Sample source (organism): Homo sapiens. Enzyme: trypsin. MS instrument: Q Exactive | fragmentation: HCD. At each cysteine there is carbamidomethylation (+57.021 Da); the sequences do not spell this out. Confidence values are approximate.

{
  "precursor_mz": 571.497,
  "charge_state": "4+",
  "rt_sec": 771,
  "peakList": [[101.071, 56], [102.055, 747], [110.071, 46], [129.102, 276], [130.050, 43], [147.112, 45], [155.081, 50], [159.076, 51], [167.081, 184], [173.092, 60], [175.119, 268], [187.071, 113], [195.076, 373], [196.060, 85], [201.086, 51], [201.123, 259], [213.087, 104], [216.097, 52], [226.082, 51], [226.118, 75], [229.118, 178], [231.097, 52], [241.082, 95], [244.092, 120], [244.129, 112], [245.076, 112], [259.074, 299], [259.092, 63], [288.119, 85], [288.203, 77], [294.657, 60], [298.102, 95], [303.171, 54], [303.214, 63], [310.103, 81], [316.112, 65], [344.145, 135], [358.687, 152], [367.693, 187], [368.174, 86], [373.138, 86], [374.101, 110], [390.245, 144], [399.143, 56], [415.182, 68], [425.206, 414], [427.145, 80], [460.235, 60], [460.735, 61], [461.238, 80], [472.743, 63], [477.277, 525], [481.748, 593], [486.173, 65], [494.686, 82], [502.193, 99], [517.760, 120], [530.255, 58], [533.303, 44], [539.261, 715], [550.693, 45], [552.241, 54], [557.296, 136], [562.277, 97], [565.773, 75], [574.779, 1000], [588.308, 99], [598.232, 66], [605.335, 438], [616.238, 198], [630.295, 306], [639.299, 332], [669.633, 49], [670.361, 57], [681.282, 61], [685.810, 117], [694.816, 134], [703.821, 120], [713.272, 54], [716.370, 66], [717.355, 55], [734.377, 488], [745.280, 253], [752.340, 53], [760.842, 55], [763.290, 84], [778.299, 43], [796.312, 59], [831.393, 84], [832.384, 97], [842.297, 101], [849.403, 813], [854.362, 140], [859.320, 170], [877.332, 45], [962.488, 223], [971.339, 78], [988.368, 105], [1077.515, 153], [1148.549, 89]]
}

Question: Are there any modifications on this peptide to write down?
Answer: Yep: oxidation on M2.

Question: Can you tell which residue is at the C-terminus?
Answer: Arginine [R].

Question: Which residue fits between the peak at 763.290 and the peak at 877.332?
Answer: A gap of 114.042 fits asparagine (N), residue mass 114.043.

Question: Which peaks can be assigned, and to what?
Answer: 175.119 [y1], 303.214 [y2], 390.245 [y3], 477.277 [y4], 605.335 [y5], 303.171 [y5++], 734.377 [y6], 367.693 [y6++], 849.403 [y7], 425.206 [y7++], 962.488 [y8], 481.748 [y8++], 1077.515 [y9], 539.261 [y9++], 1148.549 [y10], 574.779 [y10++], 639.299 [y11++], 703.821 [y12++], 760.842 [y13++], 669.633 [y17+++], 763.290 [b6], 877.332 [b7], 588.308 [y5-NH3], 294.657 [y5-NH3++], 716.370 [y6-H2O], 717.355 [y6-NH3], 358.687 [y6-H2O++], 831.393 [y7-H2O], 832.384 [y7-NH3], 472.743 [y8-H2O++], 530.255 [y9-H2O++], 565.773 [y10-H2O++], 630.295 [y11-H2O++], 694.816 [y12-H2O++], 213.087 [b2-CH4SO], 259.074 [b2-H2O], 374.101 [b3-H2O], 502.193 [b4-H2O], 616.238 [b5-H2O], 745.280 [b6-H2O], 859.320 [b7-H2O], 988.368 [b8-H2O], 494.686 [b8-H2O++], 102.055 [a1], 159.076 [AD-CO internal], 173.092 [EA-CO internal], 187.071 [AD internal], 201.086 [EA internal], 201.123 [DL-CO internal], 216.097 [QS internal], 226.082 [NE-H2O internal], 229.118 [DL internal], 231.097 [EE-CO internal], 241.082 [EE-H2O internal], 244.092 [NE internal], 244.129 [DK internal], 245.076 [DE internal], 259.092 [EE internal], 298.102 [EAD-H2O internal], 316.112 [EAD internal], 344.145 [DLD internal], 415.182 [ADLD internal], 101.071 [imm. Q]

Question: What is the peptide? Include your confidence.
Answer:
1. EM(+15.99)DKNENEEADLDEQSSKR 0.99

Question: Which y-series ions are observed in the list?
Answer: y1, y2, y3, y4, y5, y6, y7, y8, y9, y10, y11, y12, y13 and y17.